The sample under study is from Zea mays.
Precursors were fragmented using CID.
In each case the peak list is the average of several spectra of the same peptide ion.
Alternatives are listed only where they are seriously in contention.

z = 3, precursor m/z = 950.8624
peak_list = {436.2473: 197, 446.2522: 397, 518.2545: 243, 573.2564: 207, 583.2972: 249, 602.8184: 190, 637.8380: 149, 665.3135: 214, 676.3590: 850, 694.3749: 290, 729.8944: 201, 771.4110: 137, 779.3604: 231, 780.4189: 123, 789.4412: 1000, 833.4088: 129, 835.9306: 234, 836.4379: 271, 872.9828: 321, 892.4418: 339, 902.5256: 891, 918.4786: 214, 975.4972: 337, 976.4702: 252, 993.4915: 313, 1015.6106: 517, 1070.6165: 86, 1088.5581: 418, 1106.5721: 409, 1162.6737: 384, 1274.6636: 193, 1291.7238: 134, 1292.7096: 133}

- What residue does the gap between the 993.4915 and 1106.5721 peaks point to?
  The gap is 113.0806, which matches leucine or isoleucine (L/I), residue mass 113.0841.

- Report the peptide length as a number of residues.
  The peptide has 26 residues.

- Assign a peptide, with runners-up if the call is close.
  AALFDFNLTLPAIATEFLLLMVALDK - 99%

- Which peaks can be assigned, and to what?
  y4 446.2522
b5 518.2545
int PAIATE 583.2972
b6 665.3135
y6 676.3590
b7 779.3604
y7 789.4412
y16^2 872.9828
b8 892.4418
y8 902.5256
b9-17 976.4702
b9 993.4915
y9 1015.6106
b10-18 1088.5581
b10 1106.5721
y10 1162.6737
b12 1274.6636
y11 1291.7238
y11 13C 1292.7096

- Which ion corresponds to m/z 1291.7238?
  m/z 1291.7238 is y11: the last 11 residues (EFLLLMVALDK), charge 1+.